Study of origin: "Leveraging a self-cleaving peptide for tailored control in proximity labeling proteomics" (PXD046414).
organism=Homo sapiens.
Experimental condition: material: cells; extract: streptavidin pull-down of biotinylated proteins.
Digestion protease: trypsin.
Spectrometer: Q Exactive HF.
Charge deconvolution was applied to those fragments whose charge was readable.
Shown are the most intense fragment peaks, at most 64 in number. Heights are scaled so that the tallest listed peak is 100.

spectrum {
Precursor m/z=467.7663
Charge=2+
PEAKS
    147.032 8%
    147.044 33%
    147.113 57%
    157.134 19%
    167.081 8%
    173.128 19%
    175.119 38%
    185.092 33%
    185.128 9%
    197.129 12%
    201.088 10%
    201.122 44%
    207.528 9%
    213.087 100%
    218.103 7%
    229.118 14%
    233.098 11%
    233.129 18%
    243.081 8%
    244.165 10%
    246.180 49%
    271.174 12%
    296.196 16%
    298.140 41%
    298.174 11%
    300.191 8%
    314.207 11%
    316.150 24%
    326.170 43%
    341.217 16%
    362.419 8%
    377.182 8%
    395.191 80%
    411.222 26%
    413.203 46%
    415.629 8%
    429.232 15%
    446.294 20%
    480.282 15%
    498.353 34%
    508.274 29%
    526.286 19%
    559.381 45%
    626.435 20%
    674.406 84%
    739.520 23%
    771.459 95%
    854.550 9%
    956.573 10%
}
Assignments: 147.113 -> y1 +K, 246.180 -> y2 +V, 446.294 -> y4 +SL, 559.381 -> y5 +L, 674.406 -> y6 +D, 771.459 -> y7 +P, 233.129 -> a2, 296.196 -> int. LSL-H2O, 298.140 -> int. DLS-H2O, 300.191 -> int. SLV, 314.207 -> int. LSL, 316.150 -> int. DLS, 326.170 -> int. PDL, 413.203 -> int. PDLS, 429.232 -> int. DLSL, 526.286 -> int. PDLSL
Candidate sequences:
  YPDLSLVK (99%)
Calculated monoisotopic mass: 933.5171 Da
Matched intensity: 46%
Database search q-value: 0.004
Measured neutral mass: 933.518 Da